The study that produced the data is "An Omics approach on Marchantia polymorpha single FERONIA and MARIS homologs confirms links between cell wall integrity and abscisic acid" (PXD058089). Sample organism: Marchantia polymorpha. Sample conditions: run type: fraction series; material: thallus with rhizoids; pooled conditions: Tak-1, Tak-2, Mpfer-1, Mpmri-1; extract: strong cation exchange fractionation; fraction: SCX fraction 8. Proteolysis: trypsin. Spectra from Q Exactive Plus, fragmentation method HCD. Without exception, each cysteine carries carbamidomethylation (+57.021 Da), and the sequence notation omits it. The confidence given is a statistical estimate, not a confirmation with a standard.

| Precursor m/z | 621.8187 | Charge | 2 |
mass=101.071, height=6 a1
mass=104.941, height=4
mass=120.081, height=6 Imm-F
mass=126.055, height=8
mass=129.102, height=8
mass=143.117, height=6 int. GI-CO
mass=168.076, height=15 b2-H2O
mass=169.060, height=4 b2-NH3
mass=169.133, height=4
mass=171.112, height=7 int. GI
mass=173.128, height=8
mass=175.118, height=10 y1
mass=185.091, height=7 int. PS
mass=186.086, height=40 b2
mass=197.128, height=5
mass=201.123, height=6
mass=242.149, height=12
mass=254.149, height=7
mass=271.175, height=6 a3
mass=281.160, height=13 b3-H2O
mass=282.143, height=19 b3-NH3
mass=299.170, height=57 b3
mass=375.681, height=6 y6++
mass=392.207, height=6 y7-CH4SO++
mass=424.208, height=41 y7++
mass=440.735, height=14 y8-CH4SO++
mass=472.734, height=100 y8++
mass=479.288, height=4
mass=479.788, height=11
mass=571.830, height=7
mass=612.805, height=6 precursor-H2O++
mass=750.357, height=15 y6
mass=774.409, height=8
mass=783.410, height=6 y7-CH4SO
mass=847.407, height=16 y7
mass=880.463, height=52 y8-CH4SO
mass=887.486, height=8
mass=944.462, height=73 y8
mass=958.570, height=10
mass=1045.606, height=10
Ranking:
- QGIPPPSM(ox)PFR | confident, 99%
Modified residues: oxidation on M8; Chemical formula: C56H87N15O15S; Calculated mass: 1241.6227 Da; Backbone bonds with an ion: 5 of 10; Source protein: Ricin B lectin domain-containing protein (AXG93_4079s1000, A0A176VUP4); Residues: 237-247; Species: Marchantia polymorpha; Precursor neutral mass: 1241.623 Da; Order not fixed by the main ion series: Q1-G2, P6-F10